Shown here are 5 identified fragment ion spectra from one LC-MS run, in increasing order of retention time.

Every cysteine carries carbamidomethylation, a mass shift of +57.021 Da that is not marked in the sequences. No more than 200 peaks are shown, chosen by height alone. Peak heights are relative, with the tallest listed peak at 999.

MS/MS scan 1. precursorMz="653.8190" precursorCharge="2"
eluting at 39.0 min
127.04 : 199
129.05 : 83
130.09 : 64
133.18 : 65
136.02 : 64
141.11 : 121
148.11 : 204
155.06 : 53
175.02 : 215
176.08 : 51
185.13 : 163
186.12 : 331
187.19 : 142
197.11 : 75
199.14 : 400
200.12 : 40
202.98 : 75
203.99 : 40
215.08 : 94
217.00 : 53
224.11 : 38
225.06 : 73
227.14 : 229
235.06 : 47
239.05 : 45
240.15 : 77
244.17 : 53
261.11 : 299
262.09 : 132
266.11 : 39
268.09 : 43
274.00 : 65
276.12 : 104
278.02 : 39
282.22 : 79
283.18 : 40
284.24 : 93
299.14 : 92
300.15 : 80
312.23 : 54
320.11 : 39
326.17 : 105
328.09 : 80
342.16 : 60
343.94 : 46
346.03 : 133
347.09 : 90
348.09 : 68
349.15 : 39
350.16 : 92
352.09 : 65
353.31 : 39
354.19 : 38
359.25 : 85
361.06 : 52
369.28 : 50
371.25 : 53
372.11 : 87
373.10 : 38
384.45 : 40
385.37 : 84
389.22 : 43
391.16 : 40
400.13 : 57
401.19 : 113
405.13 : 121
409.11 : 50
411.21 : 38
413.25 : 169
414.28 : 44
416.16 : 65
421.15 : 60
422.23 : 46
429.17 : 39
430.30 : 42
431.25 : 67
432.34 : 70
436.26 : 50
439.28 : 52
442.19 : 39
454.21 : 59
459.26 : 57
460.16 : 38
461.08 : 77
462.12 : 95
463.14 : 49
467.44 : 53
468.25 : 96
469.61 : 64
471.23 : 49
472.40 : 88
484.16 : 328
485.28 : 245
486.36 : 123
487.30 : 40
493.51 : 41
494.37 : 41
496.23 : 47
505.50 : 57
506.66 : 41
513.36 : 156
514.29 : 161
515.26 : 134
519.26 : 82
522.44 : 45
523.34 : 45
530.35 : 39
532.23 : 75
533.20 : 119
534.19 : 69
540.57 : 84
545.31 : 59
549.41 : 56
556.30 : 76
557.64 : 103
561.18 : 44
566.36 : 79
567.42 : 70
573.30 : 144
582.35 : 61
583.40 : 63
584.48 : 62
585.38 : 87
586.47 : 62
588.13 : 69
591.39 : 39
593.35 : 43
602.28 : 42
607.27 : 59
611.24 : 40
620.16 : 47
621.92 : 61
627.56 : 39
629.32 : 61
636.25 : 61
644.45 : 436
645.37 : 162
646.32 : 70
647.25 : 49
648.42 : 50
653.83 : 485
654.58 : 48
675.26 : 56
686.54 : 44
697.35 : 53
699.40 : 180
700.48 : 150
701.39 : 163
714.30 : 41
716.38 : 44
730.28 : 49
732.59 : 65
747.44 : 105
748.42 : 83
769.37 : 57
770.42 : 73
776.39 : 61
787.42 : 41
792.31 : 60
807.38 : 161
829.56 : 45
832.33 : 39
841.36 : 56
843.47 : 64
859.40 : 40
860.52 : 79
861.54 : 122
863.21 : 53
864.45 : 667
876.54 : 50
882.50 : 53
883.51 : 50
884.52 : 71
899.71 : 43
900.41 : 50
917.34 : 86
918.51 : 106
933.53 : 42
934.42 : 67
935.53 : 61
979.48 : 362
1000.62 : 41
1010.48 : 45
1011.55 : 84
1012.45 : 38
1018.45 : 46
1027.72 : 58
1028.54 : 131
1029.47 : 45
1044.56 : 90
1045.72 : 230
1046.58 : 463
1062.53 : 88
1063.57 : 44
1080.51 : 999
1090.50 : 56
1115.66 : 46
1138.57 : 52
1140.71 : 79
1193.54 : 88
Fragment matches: y1 at 185.13, y2 at 284.24, y3 at 413.25, y4 at 573.30, y5 at 644.45, y6 at 807.38, y7 at 864.45, y8 at 979.48, y9 at 1080.51, y10 at 1193.54, b2 at 227.14, y4-NH3 at 556.30, b7-H2O at 716.38, a2 at 199.14, immonium Y at 136.02, y3 isotope at 414.28
Peptide: LLTDGYACEVR[Label:13C(6)15N(4)]
Confidence: very high, 99%
Mods: a heavy SILAC label on R11
Elemental formula: C49[13C]6H89N11[15N]4O19S
Monoisotopic mass: 1305.6263 Da
Protein's organism: Homo sapiens

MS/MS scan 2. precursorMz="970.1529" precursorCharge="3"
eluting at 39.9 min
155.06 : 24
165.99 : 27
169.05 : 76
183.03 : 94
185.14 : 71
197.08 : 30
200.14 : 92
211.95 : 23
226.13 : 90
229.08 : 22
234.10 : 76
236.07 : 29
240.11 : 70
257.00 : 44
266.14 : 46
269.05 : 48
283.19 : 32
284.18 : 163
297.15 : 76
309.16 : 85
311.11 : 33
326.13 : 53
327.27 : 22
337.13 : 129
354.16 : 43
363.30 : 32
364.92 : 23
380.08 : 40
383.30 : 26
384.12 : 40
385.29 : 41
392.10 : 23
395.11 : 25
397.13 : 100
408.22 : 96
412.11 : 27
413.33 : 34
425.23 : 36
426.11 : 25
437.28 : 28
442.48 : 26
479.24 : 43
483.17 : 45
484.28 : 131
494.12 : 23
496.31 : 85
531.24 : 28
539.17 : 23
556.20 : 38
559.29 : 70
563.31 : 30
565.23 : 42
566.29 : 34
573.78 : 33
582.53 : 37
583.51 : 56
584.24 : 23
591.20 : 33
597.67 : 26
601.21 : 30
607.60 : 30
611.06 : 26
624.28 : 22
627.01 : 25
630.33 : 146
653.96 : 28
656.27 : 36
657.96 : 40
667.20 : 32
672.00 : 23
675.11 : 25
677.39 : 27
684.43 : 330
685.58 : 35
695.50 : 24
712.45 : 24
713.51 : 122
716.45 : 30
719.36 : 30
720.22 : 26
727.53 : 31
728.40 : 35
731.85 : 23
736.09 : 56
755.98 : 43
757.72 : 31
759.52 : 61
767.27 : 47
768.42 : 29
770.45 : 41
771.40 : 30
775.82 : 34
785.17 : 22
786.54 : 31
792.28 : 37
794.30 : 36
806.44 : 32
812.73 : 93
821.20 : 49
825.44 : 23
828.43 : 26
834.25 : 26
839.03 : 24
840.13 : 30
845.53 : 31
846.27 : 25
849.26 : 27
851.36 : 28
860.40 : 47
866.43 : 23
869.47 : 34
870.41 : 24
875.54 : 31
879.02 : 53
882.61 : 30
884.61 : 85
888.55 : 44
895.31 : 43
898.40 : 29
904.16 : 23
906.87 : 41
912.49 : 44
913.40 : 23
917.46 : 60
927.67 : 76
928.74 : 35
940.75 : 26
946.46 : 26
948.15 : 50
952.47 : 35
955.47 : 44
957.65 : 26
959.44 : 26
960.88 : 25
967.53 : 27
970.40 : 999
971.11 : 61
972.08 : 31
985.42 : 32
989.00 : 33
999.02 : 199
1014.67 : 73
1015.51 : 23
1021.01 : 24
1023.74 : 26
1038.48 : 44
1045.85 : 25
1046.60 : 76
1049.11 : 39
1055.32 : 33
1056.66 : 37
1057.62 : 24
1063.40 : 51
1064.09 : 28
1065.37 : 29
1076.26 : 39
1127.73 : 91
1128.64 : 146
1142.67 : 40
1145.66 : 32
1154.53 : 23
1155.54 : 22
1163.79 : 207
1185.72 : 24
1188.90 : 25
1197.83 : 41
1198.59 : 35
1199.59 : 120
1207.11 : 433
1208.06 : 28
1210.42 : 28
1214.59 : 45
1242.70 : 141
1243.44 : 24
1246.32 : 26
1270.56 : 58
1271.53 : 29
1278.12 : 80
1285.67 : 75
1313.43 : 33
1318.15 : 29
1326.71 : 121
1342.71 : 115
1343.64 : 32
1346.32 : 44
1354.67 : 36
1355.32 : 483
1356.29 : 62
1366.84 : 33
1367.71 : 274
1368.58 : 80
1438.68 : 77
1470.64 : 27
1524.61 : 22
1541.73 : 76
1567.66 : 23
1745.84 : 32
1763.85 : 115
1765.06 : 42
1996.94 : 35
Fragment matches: y2 at 284.18, y3 at 383.30, y4 at 484.28, y5 at 583.51, y6 at 684.43, y9 at 1014.67, y10 at 1128.64, y11 at 1199.59, y12 at 1270.56, y13 at 1367.71, y14 at 1438.68, y17 at 1763.85, y19++ at 999.02, y23++ at 1207.11, y25++ at 1278.12, y26++ at 1326.71, y27++ at 1355.32, b2 at 200.14, b4 at 354.16, b5 at 425.23, b6 at 496.31, b10 at 912.49, b12 at 1145.66, b15++ at 736.09, b16 at 1541.73, b20++ at 948.15, b22++ at 1049.11, y2-H2O at 266.14, y27-H2O++ at 1346.32, b3-NH3 at 240.11, b4-NH3 at 337.13, b5-NH3 at 408.22, b6-NH3 at 479.24, b10-NH3 at 895.31, b12-H2O or y21++ at 1127.73, y22++ or b24++ at 1163.79, b13 or y24++ at 1242.70, y6 isotope at 685.58, b10 isotope at 913.40, y9 isotope at 1015.51, y12 isotope at 1271.53, y13 isotope at 1368.58
Peptide: AQGPAASAEEPK[Label:13C(6)15N(2)]PVEAPAANSDQTVTVK[Label:13C(6)15N(2)]E
Confidence: very high, 99%
Mods: a heavy SILAC label on K12 and a heavy SILAC label on K28
Elemental formula: C110[13C]12H198N30[15N]4O47
Monoisotopic mass: 2907.4433 Da
Protein's organism: Homo sapiens

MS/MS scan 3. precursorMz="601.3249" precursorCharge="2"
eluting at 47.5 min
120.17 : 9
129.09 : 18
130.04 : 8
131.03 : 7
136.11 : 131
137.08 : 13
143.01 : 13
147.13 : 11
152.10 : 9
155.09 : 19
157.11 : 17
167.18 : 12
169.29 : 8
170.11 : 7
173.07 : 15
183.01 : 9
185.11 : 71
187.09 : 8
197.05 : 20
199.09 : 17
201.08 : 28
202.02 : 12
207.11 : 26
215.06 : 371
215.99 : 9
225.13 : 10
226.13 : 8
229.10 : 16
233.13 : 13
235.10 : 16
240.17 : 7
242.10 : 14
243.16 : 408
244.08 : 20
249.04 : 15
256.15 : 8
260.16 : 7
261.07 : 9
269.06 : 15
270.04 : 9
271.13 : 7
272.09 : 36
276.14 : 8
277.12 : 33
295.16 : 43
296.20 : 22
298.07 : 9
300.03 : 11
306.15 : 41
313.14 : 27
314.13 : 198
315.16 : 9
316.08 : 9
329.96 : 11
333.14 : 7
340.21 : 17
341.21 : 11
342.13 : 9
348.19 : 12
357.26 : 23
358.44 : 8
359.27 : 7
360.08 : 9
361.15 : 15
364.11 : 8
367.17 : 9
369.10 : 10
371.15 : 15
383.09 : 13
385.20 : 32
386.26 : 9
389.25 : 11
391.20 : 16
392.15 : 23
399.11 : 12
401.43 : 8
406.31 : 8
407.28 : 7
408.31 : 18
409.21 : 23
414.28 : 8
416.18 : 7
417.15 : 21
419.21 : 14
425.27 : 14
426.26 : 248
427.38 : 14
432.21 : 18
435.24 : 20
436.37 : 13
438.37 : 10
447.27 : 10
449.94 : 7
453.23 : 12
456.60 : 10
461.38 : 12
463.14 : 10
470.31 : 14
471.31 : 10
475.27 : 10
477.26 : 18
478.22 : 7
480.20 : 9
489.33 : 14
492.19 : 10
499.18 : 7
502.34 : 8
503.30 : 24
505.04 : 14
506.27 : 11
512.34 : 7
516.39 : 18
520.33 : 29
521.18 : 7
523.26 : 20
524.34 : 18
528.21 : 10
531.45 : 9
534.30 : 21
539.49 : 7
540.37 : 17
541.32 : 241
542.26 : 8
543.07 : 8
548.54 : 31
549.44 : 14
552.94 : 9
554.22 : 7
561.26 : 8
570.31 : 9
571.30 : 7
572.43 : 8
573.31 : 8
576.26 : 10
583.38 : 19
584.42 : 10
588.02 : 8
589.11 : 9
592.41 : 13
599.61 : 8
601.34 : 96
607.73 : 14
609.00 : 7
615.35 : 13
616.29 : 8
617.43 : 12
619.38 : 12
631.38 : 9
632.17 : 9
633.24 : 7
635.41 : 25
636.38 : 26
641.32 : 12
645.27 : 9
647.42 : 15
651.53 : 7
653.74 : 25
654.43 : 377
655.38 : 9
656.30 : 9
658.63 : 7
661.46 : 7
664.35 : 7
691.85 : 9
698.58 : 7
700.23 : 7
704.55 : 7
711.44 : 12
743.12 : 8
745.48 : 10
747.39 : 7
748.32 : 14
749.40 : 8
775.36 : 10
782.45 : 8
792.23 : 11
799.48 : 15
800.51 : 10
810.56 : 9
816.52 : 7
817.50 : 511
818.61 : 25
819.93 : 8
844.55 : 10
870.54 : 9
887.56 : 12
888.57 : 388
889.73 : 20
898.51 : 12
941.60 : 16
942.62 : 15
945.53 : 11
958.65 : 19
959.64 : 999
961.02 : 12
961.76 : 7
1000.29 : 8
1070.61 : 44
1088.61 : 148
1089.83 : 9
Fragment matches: y1 at 185.11, y2 at 313.14, y3 at 426.26, y4 at 541.32, y5 at 654.43, y6 at 817.50, y7 at 888.57, y8 at 959.64, y9 at 1088.61, b2 at 243.16, b3 at 314.13, b4 at 385.20, y2-H2O at 295.16, y4-H2O at 523.26, y5-H2O at 636.38, y9-H2O at 1070.61, a2 at 215.06, a4 at 357.26, a5 at 520.33, immonium Y at 136.11, b4 isotope at 386.26, y3 isotope at 427.38, y4 isotope at 542.26, y5 isotope at 655.38, y6 isotope at 818.61, y7 isotope at 889.73
Peptide: LEAAYLDLQR[Label:13C(6)15N(4)]
Confidence: very high, 99%
Mods: a heavy SILAC label on R10
Elemental formula: C47[13C]6H86N10[15N]4O17
Monoisotopic mass: 1200.6378 Da
Protein's organism: Homo sapiens

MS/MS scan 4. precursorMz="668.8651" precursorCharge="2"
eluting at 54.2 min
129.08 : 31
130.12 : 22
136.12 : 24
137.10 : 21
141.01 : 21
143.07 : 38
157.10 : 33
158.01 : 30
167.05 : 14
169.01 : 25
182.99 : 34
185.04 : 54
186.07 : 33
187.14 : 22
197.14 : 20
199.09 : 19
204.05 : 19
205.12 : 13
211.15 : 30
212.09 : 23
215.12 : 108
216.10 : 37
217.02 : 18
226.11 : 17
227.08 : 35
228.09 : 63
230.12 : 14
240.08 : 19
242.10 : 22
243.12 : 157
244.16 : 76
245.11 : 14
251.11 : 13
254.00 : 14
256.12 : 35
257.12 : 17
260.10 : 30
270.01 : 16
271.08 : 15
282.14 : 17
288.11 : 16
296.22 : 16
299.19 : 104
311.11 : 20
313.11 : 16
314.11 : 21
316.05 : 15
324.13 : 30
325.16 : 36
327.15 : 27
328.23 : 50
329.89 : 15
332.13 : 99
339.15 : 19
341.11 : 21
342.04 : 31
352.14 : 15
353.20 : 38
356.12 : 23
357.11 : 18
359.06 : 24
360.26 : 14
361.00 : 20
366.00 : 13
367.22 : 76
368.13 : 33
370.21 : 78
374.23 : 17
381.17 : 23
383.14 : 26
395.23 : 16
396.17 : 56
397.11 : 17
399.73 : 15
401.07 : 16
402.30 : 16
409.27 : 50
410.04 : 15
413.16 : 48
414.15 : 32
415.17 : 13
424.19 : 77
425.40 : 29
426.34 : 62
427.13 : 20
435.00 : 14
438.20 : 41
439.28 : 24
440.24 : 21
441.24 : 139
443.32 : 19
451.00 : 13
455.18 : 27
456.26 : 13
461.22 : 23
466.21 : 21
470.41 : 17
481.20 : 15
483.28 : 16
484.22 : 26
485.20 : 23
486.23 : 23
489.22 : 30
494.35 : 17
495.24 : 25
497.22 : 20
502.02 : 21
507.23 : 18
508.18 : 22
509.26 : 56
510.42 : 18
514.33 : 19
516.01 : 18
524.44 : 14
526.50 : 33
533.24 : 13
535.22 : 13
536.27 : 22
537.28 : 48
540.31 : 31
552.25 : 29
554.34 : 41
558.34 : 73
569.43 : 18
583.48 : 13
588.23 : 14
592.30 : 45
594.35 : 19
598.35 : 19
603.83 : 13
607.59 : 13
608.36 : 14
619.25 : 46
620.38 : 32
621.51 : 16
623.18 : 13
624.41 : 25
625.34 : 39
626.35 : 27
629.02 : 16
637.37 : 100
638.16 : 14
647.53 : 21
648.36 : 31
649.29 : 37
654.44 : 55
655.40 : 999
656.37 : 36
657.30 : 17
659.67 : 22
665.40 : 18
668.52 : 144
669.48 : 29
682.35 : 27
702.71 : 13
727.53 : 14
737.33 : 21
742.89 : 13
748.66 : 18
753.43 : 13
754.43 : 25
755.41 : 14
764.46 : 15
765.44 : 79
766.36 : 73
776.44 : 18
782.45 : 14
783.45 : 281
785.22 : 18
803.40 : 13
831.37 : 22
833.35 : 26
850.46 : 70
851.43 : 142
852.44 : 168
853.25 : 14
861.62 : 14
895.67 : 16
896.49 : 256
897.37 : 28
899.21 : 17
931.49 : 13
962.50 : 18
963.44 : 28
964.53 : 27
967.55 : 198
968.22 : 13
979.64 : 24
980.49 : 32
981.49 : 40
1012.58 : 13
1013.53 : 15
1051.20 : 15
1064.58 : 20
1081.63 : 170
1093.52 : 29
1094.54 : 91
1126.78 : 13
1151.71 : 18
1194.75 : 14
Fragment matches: y2 at 332.13, y3 at 461.22, y4 at 558.34, y5 at 655.40, y6 at 783.45, y7 at 896.49, y8 at 967.55, y9 at 1081.63, b2 at 143.07, b3 at 256.12, b4 at 370.21, b5 at 441.24, b6 at 554.34, b7 at 682.35, y4-H2O at 540.31, y5-H2O at 637.37, y6-H2O at 765.44, b4-NH3 at 353.20, b5-NH3 at 424.19, y5 isotope at 656.37, y7 isotope at 897.37
Peptide: AALNALQPPEFR[Label:13C(6)15N(4)]
Confidence: very high, 99%
Mods: a heavy SILAC label on R12
Elemental formula: C54[13C]6H95N13[15N]4O17
Monoisotopic mass: 1335.7175 Da
Protein's organism: Homo sapiens

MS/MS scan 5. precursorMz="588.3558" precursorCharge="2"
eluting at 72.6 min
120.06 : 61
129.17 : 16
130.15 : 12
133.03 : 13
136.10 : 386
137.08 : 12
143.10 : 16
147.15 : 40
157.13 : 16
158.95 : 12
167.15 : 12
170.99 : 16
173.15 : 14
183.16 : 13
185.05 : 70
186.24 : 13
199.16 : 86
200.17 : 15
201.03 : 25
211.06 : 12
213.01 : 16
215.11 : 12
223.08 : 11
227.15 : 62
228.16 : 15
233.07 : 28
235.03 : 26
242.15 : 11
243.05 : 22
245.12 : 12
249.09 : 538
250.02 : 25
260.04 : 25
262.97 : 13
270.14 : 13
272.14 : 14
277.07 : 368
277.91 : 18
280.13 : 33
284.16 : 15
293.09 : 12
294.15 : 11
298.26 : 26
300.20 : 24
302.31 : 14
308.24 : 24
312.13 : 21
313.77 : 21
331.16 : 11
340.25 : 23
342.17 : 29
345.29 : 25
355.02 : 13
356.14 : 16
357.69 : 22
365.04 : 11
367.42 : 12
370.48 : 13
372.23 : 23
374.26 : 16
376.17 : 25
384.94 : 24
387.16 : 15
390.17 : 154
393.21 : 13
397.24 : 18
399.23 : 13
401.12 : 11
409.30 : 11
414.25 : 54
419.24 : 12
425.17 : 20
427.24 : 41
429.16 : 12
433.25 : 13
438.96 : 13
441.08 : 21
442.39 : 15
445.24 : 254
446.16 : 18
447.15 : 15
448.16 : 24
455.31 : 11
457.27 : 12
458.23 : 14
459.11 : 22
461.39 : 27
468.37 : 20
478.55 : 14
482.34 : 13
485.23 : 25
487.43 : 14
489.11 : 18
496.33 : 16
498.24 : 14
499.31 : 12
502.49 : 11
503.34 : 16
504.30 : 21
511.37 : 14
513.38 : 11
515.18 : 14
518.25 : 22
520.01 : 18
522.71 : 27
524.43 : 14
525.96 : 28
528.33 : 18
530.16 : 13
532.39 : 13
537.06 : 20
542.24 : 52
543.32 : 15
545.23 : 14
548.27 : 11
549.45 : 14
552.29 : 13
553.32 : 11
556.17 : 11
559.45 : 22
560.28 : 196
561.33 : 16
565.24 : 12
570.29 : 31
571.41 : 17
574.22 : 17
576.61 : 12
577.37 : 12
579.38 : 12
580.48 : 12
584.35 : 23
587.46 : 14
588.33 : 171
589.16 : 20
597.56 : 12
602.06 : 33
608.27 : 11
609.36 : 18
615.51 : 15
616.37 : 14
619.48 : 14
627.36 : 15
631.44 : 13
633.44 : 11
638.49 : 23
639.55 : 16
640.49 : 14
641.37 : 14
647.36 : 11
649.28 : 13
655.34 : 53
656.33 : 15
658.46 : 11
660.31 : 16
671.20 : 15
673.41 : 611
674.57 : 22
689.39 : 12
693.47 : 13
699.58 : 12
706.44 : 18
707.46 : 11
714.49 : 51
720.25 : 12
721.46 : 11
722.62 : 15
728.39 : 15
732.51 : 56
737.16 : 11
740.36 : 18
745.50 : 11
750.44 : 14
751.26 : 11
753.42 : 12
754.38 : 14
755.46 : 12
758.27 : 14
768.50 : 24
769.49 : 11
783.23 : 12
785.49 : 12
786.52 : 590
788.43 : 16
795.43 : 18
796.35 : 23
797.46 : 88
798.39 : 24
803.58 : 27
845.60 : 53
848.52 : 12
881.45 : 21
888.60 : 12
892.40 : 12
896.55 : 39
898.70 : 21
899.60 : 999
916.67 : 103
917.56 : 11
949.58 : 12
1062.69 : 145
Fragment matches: y1 at 185.05, y2 at 298.26, y3 at 445.24, y4 at 560.28, y5 at 673.41, y6 at 786.52, y7 at 899.60, y8 at 1062.69, b2 at 277.07, b3 at 390.17, y2-H2O at 280.13, y3-H2O at 427.24, y4-H2O at 542.24, y5-H2O at 655.34, y6-H2O at 768.50, y7-H2O at 881.45, b3-H2O at 372.23, b4-H2O at 485.23, a2 at 249.09, immonium F at 120.06, immonium Y at 136.10, y3 isotope at 446.16, y4-H2O isotope at 543.32, y4 isotope at 561.33, y5-H2O isotope at 656.33, y5 isotope at 674.57, y6-H2O isotope at 769.49
Peptide: LYLILDFLR[Label:13C(6)15N(4)]
Confidence: very high, 99%
Mods: a heavy SILAC label on R9
Elemental formula: C52[13C]6H92N8[15N]4O13
Monoisotopic mass: 1174.6990 Da

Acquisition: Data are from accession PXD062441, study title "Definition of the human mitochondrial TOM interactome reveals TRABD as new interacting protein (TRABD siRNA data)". Species: Homo sapiens. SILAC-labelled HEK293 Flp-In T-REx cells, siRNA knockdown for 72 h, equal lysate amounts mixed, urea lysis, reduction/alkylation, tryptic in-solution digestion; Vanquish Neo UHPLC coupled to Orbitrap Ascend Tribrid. Sample details: strain: HEK293 Flp-In T-REx; material: whole cell lysate; medium: SILAC DMEM high glucose with 10% dialyzed FBS; time: 72 h after siRNA transfection; silac mix: TRABD siRNA versus non-targeting siRNA. Enzyme used for proteolysis: trypsin. Instrument = Orbitrap Ascend; fragmentation = HCD. Fragments were measured at unit resolution, so match them within 0.5 m/z.